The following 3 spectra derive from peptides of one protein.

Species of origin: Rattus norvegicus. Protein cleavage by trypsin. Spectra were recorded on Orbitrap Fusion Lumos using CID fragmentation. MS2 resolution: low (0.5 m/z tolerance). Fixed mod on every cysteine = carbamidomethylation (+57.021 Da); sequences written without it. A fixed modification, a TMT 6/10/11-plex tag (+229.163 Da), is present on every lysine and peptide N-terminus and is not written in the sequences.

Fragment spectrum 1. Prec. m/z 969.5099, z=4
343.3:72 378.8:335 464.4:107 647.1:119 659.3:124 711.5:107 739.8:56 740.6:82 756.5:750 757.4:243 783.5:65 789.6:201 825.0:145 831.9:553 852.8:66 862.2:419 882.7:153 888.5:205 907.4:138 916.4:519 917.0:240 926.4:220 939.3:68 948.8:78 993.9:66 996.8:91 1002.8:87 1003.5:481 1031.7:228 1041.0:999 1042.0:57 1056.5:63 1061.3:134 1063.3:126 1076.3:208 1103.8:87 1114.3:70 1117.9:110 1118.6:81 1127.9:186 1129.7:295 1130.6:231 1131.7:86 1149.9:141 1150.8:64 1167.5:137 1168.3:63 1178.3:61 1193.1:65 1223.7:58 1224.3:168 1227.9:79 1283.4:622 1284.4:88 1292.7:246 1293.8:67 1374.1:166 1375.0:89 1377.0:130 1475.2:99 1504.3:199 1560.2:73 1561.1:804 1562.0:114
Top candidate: ERALIDMYAEGVADLDEIVLHYPYIPPGEK, secure, 99%
Fragment annotation: [(659.3, "y4"), (756.5, "y5"), (378.8, "y5^2+"), (1129.7, "y8"), (1056.5, "y16^2+"), (1114.3, "y17^2+"), (1149.9, "y18^2+"), (1227.9, "y20^2+"), (1475.2, "y24^2+"), (464.4, "b6^2+"), (711.5, "b10^2+"), (739.8, "b11^2+"), (789.6, "b12^2+"), (825.0, "b13^2+"), (882.7, "b14^2+"), (939.3, "b15^2+"), (996.8, "b16^2+"), (1061.3, "b17^2+"), (1117.9, "b18^2+"), (1223.7, "b20^2+"), (1374.1, "b22^2+"), (916.4, "b22^3+"), (948.8, "b23^3+"), (1560.2, "b25^2+"), (1041.0, "b25^3+"), (647.1, "b9^2+ or y9^2+"), (862.2, "y21^3+ or b21^3+"), (1167.5, "b19^2+ or b29^3+"), (1283.4, "b21-H2O^2+ or y21-H2O^2+"), (1292.7, "y9 or b9"), (757.4, "y5 iso1"), (1130.6, "y8 iso1")]

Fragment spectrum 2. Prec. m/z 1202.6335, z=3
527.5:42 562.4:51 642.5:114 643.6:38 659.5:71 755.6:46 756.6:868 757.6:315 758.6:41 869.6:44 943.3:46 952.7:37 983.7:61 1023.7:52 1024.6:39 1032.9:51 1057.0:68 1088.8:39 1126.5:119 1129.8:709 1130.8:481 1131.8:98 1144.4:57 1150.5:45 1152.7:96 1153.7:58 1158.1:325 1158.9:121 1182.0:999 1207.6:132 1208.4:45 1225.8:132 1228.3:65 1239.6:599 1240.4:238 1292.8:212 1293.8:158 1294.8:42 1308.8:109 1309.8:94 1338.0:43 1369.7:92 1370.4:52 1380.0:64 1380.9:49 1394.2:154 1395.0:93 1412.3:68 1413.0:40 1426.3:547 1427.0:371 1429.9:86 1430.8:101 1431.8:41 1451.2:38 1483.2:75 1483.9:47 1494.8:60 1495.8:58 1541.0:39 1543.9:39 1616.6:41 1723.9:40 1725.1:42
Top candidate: ALIDM[Oxidation]YAEGVADLDEIVLHYPYIPPGEK, secure, 99%
Fragment annotation: [(562.4, "y3"), (659.5, "y4"), (756.6, "y5"), (869.6, "y6"), (1129.8, "y8"), (1292.8, "y9"), (1429.9, "y10"), (527.5, "b3"), (642.5, "b4"), (952.7, "b6"), (1023.7, "b7"), (1152.7, "b8"), (1308.8, "b10"), (1494.8, "b12"), (1158.1, "b19^2+"), (1369.7, "b22^2+"), (643.6, "b4 iso1"), (757.6, "y5 iso1"), (1024.6, "b7 iso1"), (1130.8, "y8 iso1"), (1153.7, "b8 iso1"), (1293.8, "y9 iso1"), (1309.8, "b10 iso1"), (1495.8, "b12 iso1")]

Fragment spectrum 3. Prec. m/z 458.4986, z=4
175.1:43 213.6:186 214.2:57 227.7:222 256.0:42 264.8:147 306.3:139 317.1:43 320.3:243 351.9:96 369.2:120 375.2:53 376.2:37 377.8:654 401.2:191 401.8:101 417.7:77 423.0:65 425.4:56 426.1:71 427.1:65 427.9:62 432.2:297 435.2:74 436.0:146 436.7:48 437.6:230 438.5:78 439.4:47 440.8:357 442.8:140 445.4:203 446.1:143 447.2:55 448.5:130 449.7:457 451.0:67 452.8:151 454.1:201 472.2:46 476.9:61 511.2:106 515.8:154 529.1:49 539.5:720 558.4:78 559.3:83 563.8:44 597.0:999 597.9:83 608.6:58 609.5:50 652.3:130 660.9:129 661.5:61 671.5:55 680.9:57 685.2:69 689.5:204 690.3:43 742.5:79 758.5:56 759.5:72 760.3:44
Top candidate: SHGQDYLVGNRLSR, secure, 99%
Fragment annotation: [(175.1, "y1"), (375.2, "y3"), (351.9, "y6^2+"), (401.2, "y7^2+"), (539.5, "y9^2+"), (597.0, "y10^2+"), (660.9, "y11^2+"), (440.8, "y11^3+"), (689.5, "y12^2+"), (317.1, "b1"), (227.7, "b2^2+"), (511.2, "b3"), (320.3, "b4^2+"), (377.8, "b5^2+"), (515.8, "b7^2+")]

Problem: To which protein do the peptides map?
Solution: Glutathione S-transferase alpha-3 (Gsta3, P04904).

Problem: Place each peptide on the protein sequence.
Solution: ERALIDMYAEGVADLDEIVLHYPYIPPGEK (88-117), ALIDMYAEGVADLDEIVLHYPYIPPGEK (90-117), SHGQDYLVGNRLSR (142-155).

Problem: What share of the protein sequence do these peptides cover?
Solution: 44 of the 221 residues, or 20%.